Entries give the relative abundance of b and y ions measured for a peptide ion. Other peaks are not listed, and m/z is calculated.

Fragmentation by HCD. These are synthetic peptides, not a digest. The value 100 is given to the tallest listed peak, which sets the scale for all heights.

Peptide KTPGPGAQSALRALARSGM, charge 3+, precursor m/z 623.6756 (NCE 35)
peak_mz=150.058 RelativeIntensity=4 annotation=y1
peak_mz=207.080 RelativeIntensity=1 annotation=y2
peak_mz=230.150 RelativeIntensity=9 annotation=b2
peak_mz=241.142 RelativeIntensity=1 annotation=b5++
peak_mz=294.112 RelativeIntensity=1 annotation=y3
peak_mz=327.203 RelativeIntensity=1 annotation=b3
peak_mz=431.240 RelativeIntensity=1 annotation=y8++
peak_mz=450.213 RelativeIntensity=1 annotation=y4
peak_mz=487.782 RelativeIntensity=1 annotation=y9++
peak_mz=521.250 RelativeIntensity=1 annotation=y5
peak_mz=523.300 RelativeIntensity=1 annotation=y10++
peak_mz=566.816 RelativeIntensity=4 annotation=y11++
peak_mz=609.336 RelativeIntensity=2 annotation=b7
peak_mz=618.346 RelativeIntensity=2 annotation=b13++
peak_mz=630.846 RelativeIntensity=7 annotation=y12++
peak_mz=634.334 RelativeIntensity=1 annotation=y6
peak_mz=666.364 RelativeIntensity=5 annotation=y13++
peak_mz=694.875 RelativeIntensity=18 annotation=y14++
peak_mz=705.371 RelativeIntensity=2 annotation=y7
peak_mz=743.401 RelativeIntensity=28 annotation=y15++
peak_mz=771.912 RelativeIntensity=47 annotation=y16++
peak_mz=820.438 RelativeIntensity=100 annotation=y17++
peak_mz=870.962 RelativeIntensity=9 annotation=y18++

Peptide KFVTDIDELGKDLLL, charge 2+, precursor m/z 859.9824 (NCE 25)
peak_mz=132.102 RelativeIntensity=1 annotation=y1
peak_mz=245.186 RelativeIntensity=6 annotation=y2
peak_mz=276.171 RelativeIntensity=4 annotation=b2
peak_mz=358.270 RelativeIntensity=1 annotation=y3
peak_mz=375.239 RelativeIntensity=9 annotation=b3
peak_mz=476.287 RelativeIntensity=4 annotation=b4
peak_mz=591.314 RelativeIntensity=9 annotation=b5
peak_mz=601.392 RelativeIntensity=2 annotation=y5
peak_mz=623.838 RelativeIntensity=2 annotation=b11++
peak_mz=658.413 RelativeIntensity=10 annotation=y6
peak_mz=681.351 RelativeIntensity=23 annotation=b12++
peak_mz=704.398 RelativeIntensity=11 annotation=b6
peak_mz=737.893 RelativeIntensity=56 annotation=b13++
peak_mz=771.497 RelativeIntensity=3 annotation=y7
peak_mz=794.435 RelativeIntensity=100 annotation=b14++
peak_mz=819.425 RelativeIntensity=10 annotation=b7
peak_mz=900.540 RelativeIntensity=5 annotation=y8
peak_mz=948.467 RelativeIntensity=9 annotation=b8
peak_mz=1015.567 RelativeIntensity=6 annotation=y9
peak_mz=1061.551 RelativeIntensity=17 annotation=b9
peak_mz=1118.573 RelativeIntensity=5 annotation=b10
peak_mz=1128.651 RelativeIntensity=5 annotation=y10
peak_mz=1243.678 RelativeIntensity=3 annotation=y11
peak_mz=1246.668 RelativeIntensity=3 annotation=b11
peak_mz=1344.726 RelativeIntensity=3 annotation=y12
peak_mz=1361.695 RelativeIntensity=2 annotation=b12
peak_mz=1443.794 RelativeIntensity=2 annotation=y13
peak_mz=1474.779 RelativeIntensity=2 annotation=b13

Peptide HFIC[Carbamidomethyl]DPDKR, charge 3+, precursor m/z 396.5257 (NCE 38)
peak_mz=175.119 RelativeIntensity=61 annotation=y1
peak_mz=258.150 RelativeIntensity=27 annotation=y4++
peak_mz=285.135 RelativeIntensity=49 annotation=b2
peak_mz=303.214 RelativeIntensity=100 annotation=y2
peak_mz=398.219 RelativeIntensity=17 annotation=b3
peak_mz=418.241 RelativeIntensity=30 annotation=y3
peak_mz=515.294 RelativeIntensity=38 annotation=y4

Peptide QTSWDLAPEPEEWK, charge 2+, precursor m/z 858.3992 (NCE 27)
peak_mz=147.113 RelativeIntensity=3 annotation=y1
peak_mz=230.114 RelativeIntensity=15 annotation=b2
peak_mz=317.146 RelativeIntensity=5 annotation=b3
peak_mz=333.192 RelativeIntensity=9 annotation=y2
peak_mz=462.235 RelativeIntensity=4 annotation=y3
peak_mz=503.225 RelativeIntensity=1 annotation=b4
peak_mz=591.277 RelativeIntensity=1 annotation=y4
peak_mz=618.252 RelativeIntensity=4 annotation=b5
peak_mz=688.330 RelativeIntensity=39 annotation=y5
peak_mz=731.336 RelativeIntensity=3 annotation=b6
peak_mz=802.373 RelativeIntensity=5 annotation=b7
peak_mz=817.373 RelativeIntensity=2 annotation=y6
peak_mz=914.425 RelativeIntensity=100 annotation=y7
peak_mz=985.463 RelativeIntensity=47 annotation=y8
peak_mz=1028.468 RelativeIntensity=1 annotation=b9
peak_mz=1098.547 RelativeIntensity=19 annotation=y9
peak_mz=1213.573 RelativeIntensity=21 annotation=y10
peak_mz=1399.653 RelativeIntensity=10 annotation=y11
peak_mz=1486.685 RelativeIntensity=15 annotation=y12
peak_mz=1569.686 RelativeIntensity=1 annotation=b13

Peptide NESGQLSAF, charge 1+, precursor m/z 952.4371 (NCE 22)
peak_mz=244.093 RelativeIntensity=13 annotation=b2
peak_mz=331.125 RelativeIntensity=5 annotation=b3
peak_mz=437.239 RelativeIntensity=4 annotation=y4
peak_mz=516.205 RelativeIntensity=50 annotation=b5
peak_mz=565.298 RelativeIntensity=8 annotation=y5
peak_mz=622.320 RelativeIntensity=13 annotation=y6
peak_mz=629.289 RelativeIntensity=100 annotation=b6
peak_mz=709.352 RelativeIntensity=22 annotation=y7
peak_mz=716.321 RelativeIntensity=59 annotation=b7
peak_mz=787.358 RelativeIntensity=67 annotation=b8

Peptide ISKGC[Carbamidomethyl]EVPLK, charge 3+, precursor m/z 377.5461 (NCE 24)
peak_mz=147.113 RelativeIntensity=9 annotation=y1
peak_mz=179.128 RelativeIntensity=2 annotation=y3++
peak_mz=201.123 RelativeIntensity=1 annotation=b2
peak_mz=260.197 RelativeIntensity=3 annotation=y2
peak_mz=338.160 RelativeIntensity=2 annotation=b6++
peak_mz=357.250 RelativeIntensity=23 annotation=y3
peak_mz=436.221 RelativeIntensity=1 annotation=b8++
peak_mz=456.318 RelativeIntensity=3 annotation=y4
peak_mz=465.758 RelativeIntensity=9 annotation=y8++
peak_mz=509.273 RelativeIntensity=100 annotation=y9++
peak_mz=546.270 RelativeIntensity=1 annotation=b5
peak_mz=585.361 RelativeIntensity=2 annotation=y5
peak_mz=675.313 RelativeIntensity=5 annotation=b6
peak_mz=745.391 RelativeIntensity=2 annotation=y6
peak_mz=774.381 RelativeIntensity=2 annotation=b7
peak_mz=802.413 RelativeIntensity=26 annotation=y7
peak_mz=871.434 RelativeIntensity=5 annotation=b8

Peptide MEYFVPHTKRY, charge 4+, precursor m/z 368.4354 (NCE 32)
peak_mz=182.081 RelativeIntensity=13 annotation=y1
peak_mz=261.090 RelativeIntensity=100 annotation=b2
peak_mz=338.182 RelativeIntensity=4 annotation=y2
peak_mz=352.696 RelativeIntensity=69 annotation=y5++
peak_mz=401.222 RelativeIntensity=74 annotation=y6++
peak_mz=424.154 RelativeIntensity=42 annotation=b3
peak_mz=466.277 RelativeIntensity=20 annotation=y3
peak_mz=567.325 RelativeIntensity=90 annotation=y4
peak_mz=704.384 RelativeIntensity=41 annotation=y5
peak_mz=801.437 RelativeIntensity=17 annotation=y6

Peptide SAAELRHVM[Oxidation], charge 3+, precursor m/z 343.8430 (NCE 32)
peak_mz=159.076 RelativeIntensity=46 annotation=b2
peak_mz=166.053 RelativeIntensity=100 annotation=y1
peak_mz=265.122 RelativeIntensity=11 annotation=y2
peak_mz=336.187 RelativeIntensity=8 annotation=y5++
peak_mz=436.226 RelativeIntensity=10 annotation=y7++
peak_mz=558.282 RelativeIntensity=16 annotation=y4
peak_mz=671.366 RelativeIntensity=18 annotation=y5
peak_mz=800.408 RelativeIntensity=15 annotation=y6

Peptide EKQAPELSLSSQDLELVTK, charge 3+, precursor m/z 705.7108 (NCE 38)
peak_mz=147.113 RelativeIntensity=94 annotation=y1
peak_mz=248.160 RelativeIntensity=100 annotation=y2
peak_mz=258.145 RelativeIntensity=33 annotation=b2
peak_mz=347.229 RelativeIntensity=42 annotation=y3
peak_mz=386.203 RelativeIntensity=12 annotation=b3
peak_mz=442.230 RelativeIntensity=7 annotation=b8++
peak_mz=457.241 RelativeIntensity=23 annotation=b4
peak_mz=460.313 RelativeIntensity=56 annotation=y4
peak_mz=554.293 RelativeIntensity=11 annotation=b5
peak_mz=589.356 RelativeIntensity=45 annotation=y5
peak_mz=683.336 RelativeIntensity=10 annotation=b6
peak_mz=702.440 RelativeIntensity=35 annotation=y6
peak_mz=796.420 RelativeIntensity=7 annotation=b7
peak_mz=817.467 RelativeIntensity=71 annotation=y7
peak_mz=883.452 RelativeIntensity=26 annotation=b8
peak_mz=945.525 RelativeIntensity=11 annotation=y8
peak_mz=1032.557 RelativeIntensity=43 annotation=y9
peak_mz=1083.568 RelativeIntensity=11 annotation=b10
peak_mz=1119.589 RelativeIntensity=47 annotation=y10

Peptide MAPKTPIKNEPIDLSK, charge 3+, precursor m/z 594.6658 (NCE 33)
peak_mz=147.113 RelativeIntensity=20 annotation=y1
peak_mz=203.085 RelativeIntensity=49 annotation=b2
peak_mz=234.145 RelativeIntensity=29 annotation=y2
peak_mz=300.138 RelativeIntensity=1 annotation=b3
peak_mz=313.670 RelativeIntensity=2 annotation=b6++
peak_mz=336.700 RelativeIntensity=13 annotation=y6++
peak_mz=347.229 RelativeIntensity=33 annotation=y3
peak_mz=428.233 RelativeIntensity=2 annotation=b4
peak_mz=458.243 RelativeIntensity=1 annotation=y8++
peak_mz=462.256 RelativeIntensity=19 annotation=y4
peak_mz=491.281 RelativeIntensity=6 annotation=b9++
peak_mz=522.290 RelativeIntensity=24 annotation=y9++
peak_mz=529.280 RelativeIntensity=14 annotation=b5
peak_mz=555.802 RelativeIntensity=5 annotation=b10++
peak_mz=575.340 RelativeIntensity=7 annotation=y5
peak_mz=578.832 RelativeIntensity=2 annotation=y10++
peak_mz=604.329 RelativeIntensity=2 annotation=b11++
peak_mz=626.333 RelativeIntensity=3 annotation=b6
peak_mz=627.359 RelativeIntensity=36 annotation=y11++
peak_mz=660.871 RelativeIntensity=4 annotation=b12++
peak_mz=672.393 RelativeIntensity=100 annotation=y6
peak_mz=677.882 RelativeIntensity=51 annotation=y12++
peak_mz=718.384 RelativeIntensity=6 annotation=b13++
peak_mz=739.417 RelativeIntensity=6 annotation=b7
peak_mz=741.930 RelativeIntensity=17 annotation=y13++
peak_mz=790.456 RelativeIntensity=81 annotation=y14++
peak_mz=801.435 RelativeIntensity=15 annotation=y7
peak_mz=818.442 RelativeIntensity=10 annotation=b15++
peak_mz=825.975 RelativeIntensity=16 annotation=y15++
peak_mz=867.512 RelativeIntensity=2 annotation=b8
peak_mz=915.478 RelativeIntensity=38 annotation=y8
peak_mz=1043.573 RelativeIntensity=11 annotation=y9
peak_mz=1110.598 RelativeIntensity=1 annotation=b10
peak_mz=1156.657 RelativeIntensity=1 annotation=y10
peak_mz=1253.710 RelativeIntensity=16 annotation=y11
peak_mz=1354.758 RelativeIntensity=4 annotation=y12

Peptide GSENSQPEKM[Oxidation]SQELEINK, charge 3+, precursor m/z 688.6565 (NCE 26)
peak_mz=145.061 RelativeIntensity=5 annotation=b2
peak_mz=147.113 RelativeIntensity=4 annotation=y1
peak_mz=261.156 RelativeIntensity=10 annotation=y2
peak_mz=274.103 RelativeIntensity=2 annotation=b3
peak_mz=374.240 RelativeIntensity=6 annotation=y3
peak_mz=388.146 RelativeIntensity=6 annotation=b4
peak_mz=437.237 RelativeIntensity=1 annotation=y7++
peak_mz=475.178 RelativeIntensity=6 annotation=b5
peak_mz=480.753 RelativeIntensity=2 annotation=y8++
peak_mz=503.282 RelativeIntensity=6 annotation=y4
peak_mz=554.271 RelativeIntensity=1 annotation=y9++
peak_mz=596.251 RelativeIntensity=2 annotation=b11++
peak_mz=603.237 RelativeIntensity=7 annotation=b6
peak_mz=616.366 RelativeIntensity=9 annotation=y5
peak_mz=618.319 RelativeIntensity=8 annotation=y10++
peak_mz=660.280 RelativeIntensity=4 annotation=b12++
peak_mz=682.840 RelativeIntensity=1 annotation=y11++
peak_mz=724.802 RelativeIntensity=3 annotation=b13++
peak_mz=731.366 RelativeIntensity=100 annotation=y12++
peak_mz=745.409 RelativeIntensity=17 annotation=y6
peak_mz=781.344 RelativeIntensity=1 annotation=b14++
peak_mz=795.396 RelativeIntensity=5 annotation=y13++
peak_mz=829.332 RelativeIntensity=1 annotation=b8
peak_mz=838.912 RelativeIntensity=17 annotation=y14++
peak_mz=845.865 RelativeIntensity=2 annotation=b15++
peak_mz=873.468 RelativeIntensity=5 annotation=y7
peak_mz=895.933 RelativeIntensity=21 annotation=y15++
peak_mz=957.427 RelativeIntensity=1 annotation=b9
peak_mz=959.428 RelativeIntensity=2 annotation=b17++
peak_mz=960.454 RelativeIntensity=6 annotation=y16++
peak_mz=1104.463 RelativeIntensity=1 annotation=b10
peak_mz=1107.535 RelativeIntensity=3 annotation=y9
peak_mz=1191.495 RelativeIntensity=1 annotation=b11
peak_mz=1235.630 RelativeIntensity=1 annotation=y10
peak_mz=1461.725 RelativeIntensity=1 annotation=y12